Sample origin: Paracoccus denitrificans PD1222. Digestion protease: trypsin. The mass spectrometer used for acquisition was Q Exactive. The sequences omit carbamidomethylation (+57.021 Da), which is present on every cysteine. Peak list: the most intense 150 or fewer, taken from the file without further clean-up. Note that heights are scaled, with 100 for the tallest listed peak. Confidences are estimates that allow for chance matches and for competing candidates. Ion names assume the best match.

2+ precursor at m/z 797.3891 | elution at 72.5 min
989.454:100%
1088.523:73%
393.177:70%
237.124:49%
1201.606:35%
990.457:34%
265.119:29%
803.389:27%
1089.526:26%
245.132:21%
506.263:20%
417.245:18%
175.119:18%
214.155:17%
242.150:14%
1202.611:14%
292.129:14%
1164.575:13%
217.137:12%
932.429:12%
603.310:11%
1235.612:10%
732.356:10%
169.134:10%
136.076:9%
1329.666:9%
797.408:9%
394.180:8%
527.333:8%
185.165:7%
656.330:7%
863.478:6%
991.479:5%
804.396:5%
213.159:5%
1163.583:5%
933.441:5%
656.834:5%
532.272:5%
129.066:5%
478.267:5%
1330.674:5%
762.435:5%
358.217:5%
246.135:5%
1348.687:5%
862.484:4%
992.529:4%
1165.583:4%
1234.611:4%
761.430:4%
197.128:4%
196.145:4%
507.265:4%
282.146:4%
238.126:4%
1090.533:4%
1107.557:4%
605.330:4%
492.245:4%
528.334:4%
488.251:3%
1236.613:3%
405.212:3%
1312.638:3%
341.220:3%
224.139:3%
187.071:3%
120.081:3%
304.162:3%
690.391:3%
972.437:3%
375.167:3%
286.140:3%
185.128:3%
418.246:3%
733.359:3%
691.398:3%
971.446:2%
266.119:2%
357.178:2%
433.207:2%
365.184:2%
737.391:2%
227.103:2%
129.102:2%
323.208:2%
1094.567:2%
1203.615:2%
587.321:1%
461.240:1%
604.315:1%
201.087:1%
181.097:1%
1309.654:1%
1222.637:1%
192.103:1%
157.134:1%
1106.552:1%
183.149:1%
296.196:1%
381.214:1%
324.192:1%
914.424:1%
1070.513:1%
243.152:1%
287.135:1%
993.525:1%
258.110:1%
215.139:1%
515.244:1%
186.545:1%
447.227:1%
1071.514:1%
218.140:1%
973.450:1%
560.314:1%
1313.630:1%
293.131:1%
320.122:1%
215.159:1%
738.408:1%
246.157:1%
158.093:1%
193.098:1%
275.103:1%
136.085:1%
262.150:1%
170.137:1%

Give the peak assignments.
175.119 y(1); 304.162 y(2); 417.245 y(3); 532.272 y(4); 603.310 y(5); 732.356 y(6); 803.389 y(7); 932.429 y(8); 989.454 y(9); 1088.523 y(10); 1201.606 y(11); 1329.666 y(12); 265.119 b(2); 393.177 b(3); 506.263 b(4); 605.330 b(5); 991.479 b(9); 158.093 y(1)-NH3; 287.135 y(2)-NH3; 515.244 y(4)-NH3; 914.424 y(8)-H2O; 971.446 y(9)-H2O; 1070.513 y(10)-H2O; 1312.638 y(12)-NH3; 656.330 y(12)-H2O²⁺; 375.167 b(3)-H2O; 488.251 b(4)-H2O; 587.321 b(5)-H2O; 237.124 a(2); 365.184 a(3); 478.267 a(4); 185.165 internal IV-CO; 187.071 internal GE; 201.087 internal EA; 213.159 internal IV; 214.155 internal QI-CO; 242.150 internal QI; 258.110 internal GEA; 286.140 internal VGE; 292.129 internal YQ; 341.220 internal QIV; 357.178 internal VGEA; 405.212 internal YQI; 136.076 imm(Y); 215.159 internal QI-CO+i; 238.126 a(2)+i; 243.152 internal QI+i; 266.119 b(2)+i; 293.131 internal YQ+i; 394.180 b(3)+i; 418.246 y(3)+i; 507.265 b(4)+i; 604.315 y(5)+i; 656.834 y(12)-H2O²⁺+i; 733.359 y(6)+i; 804.396 y(7)+i; 933.441 y(8)+i; 990.457 y(9)+i; 1071.514 y(10)-H2O+i; 1089.526 y(10)+i; 1090.533 y(10)+2i; 1202.611 y(11)+i; 1203.615 y(11)+2i; 1313.630 y(12)-NH3+i; 1330.674 y(12)+i

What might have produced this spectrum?
TYQIVGEAEADLER
Match confidence: very high

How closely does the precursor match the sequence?
Since the calculated m/z is 797.3914, the error works out to -2.9 ppm.